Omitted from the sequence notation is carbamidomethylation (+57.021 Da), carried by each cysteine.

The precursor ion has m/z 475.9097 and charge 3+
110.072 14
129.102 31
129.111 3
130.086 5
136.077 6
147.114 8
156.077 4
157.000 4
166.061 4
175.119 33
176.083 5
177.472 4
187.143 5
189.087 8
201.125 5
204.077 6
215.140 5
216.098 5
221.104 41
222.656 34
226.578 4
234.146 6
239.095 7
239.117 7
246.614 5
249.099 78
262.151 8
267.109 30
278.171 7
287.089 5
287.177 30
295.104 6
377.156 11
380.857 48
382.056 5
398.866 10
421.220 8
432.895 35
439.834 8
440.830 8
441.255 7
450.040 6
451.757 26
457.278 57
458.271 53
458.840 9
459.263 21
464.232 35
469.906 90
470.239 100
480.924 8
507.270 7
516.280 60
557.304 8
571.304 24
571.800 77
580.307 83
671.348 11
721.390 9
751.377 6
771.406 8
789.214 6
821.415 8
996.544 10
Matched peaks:
  175.119 y1+ +R
  222.656 y3++ +LR
  287.177 y4++ +E
  451.757 y7++ +TID
  516.280 y8++ +E
  580.307 y9++ +Q
  432.895 y10+++ +H
  267.109 b2+ +EH
  278.171 y4-H2O++
  671.348 y5-NH3+
  507.270 y8-H2O++
  571.304 y9-H2O++
  571.800 y9-NH3++
  249.099 b2-H2O+
  377.156 b3-H2O+
  239.117 a2+
  469.906 parent-H2O+++
  187.143 TI-CO internal
  215.140 TI internal
  110.072 imm H
  470.239 parent-H2O+++ M+1
Proposed peptide: EHQETIDELRR
Confidence: 0.99
Competing matches: none found
Modifications: none | Calculated mass: 1424.7008 Da | Precursor mass error: +4.5 ppm | Cleavages seen: 7 of 10 | Protein: Centromere-associated protein E (CENPE, Q02224) | Protein positions: 1246-1256 | Organism: Homo sapiens | Order not shown by the fragments: T5-D7, L9-R10

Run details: The material is from Homo sapiens. The digest was prepared with trypsin. How were the ions fragmented? By HCD.